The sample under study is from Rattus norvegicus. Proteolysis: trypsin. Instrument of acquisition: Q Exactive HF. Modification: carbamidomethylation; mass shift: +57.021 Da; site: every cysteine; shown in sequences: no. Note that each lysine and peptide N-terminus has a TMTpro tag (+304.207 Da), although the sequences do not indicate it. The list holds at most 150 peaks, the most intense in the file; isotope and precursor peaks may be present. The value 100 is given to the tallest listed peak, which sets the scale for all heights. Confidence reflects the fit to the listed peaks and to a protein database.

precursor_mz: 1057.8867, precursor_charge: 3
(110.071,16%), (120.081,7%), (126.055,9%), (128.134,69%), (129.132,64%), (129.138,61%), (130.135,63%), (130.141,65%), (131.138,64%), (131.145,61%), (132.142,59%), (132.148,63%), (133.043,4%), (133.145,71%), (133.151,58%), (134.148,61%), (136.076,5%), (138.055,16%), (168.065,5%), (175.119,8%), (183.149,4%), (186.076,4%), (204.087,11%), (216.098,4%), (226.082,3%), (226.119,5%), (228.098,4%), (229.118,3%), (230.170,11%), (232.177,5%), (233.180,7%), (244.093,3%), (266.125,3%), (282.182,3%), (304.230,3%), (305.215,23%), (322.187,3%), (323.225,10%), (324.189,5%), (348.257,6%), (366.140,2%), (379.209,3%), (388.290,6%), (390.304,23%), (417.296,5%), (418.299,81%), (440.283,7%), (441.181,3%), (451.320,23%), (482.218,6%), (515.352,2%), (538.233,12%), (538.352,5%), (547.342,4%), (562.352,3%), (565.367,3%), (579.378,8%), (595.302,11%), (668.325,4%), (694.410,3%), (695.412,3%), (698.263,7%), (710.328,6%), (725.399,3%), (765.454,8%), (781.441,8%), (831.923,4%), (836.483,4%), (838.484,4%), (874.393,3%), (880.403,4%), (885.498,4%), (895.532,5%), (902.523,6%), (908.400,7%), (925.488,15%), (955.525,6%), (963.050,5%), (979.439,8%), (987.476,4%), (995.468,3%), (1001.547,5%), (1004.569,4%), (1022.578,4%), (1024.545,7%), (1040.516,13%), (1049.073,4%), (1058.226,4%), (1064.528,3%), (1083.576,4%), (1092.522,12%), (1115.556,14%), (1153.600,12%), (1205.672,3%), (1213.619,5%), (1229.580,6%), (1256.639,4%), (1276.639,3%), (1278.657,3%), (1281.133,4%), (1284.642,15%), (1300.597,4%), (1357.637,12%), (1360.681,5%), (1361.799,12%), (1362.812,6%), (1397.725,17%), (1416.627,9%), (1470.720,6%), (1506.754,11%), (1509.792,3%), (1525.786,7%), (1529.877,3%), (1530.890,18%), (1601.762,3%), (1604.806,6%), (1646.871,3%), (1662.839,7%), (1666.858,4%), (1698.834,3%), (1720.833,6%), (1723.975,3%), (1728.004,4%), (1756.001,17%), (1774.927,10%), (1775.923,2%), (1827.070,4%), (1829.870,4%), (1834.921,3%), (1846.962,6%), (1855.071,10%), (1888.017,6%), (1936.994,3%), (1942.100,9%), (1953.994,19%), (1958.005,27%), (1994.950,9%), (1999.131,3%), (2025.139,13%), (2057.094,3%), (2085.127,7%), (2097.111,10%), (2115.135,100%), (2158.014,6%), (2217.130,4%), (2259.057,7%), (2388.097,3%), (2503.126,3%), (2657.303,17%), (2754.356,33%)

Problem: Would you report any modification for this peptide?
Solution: No modification to report.

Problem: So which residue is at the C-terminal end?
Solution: Lysine, symbol K.

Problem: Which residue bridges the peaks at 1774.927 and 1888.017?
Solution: The observed gap, 113.090, agrees with the residue mass of leucine or isoleucine (L/I), 113.084.

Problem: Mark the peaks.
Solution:
451.320 → y1
579.378 → y2
765.454 → y3
925.488 → y4
1040.516 → y5
1153.600 → y6
1284.642 → y7
1397.725 → y8
1525.786 → y9
1662.839 → y10
831.923 → y10++
1846.962 → y12
2057.094 → y14
2217.130 → y15
2657.303 → y19
2754.356 → y20
418.299 → b1
515.352 → b2
955.525 → b6
1115.556 → b7
1646.871 → b12
1774.927 → b13
1888.017 → b14
562.352 → y2-NH3
390.304 → a1
229.118 → int(LD)
266.125 → int(HQ)
282.182 → int(PIA)
322.187 → int(ALH)
379.209 → int(LHQ)
441.181 → int(PPMD)
538.233 → int(PPPMD)
698.263 → int(PPPMDC)
110.071 → imm H
133.043 → imm C(cam)
305.215 → tag ion
128.134 → reporter
129.132 → reporter
129.138 → reporter
130.135 → reporter
130.141 → reporter
131.138 → reporter
131.145 → reporter
132.142 → reporter
132.148 → reporter
133.145 → reporter
133.151 → reporter
134.148 → reporter
1775.923 → b13 M+1

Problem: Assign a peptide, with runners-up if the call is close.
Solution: LPPPMDCPIALHQLMLDCWQK (0.99)

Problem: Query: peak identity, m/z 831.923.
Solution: The peak at m/z 831.923 is assigned to y10++, which represents the last 10 residues (HQLMLDCWQK), charge 2+.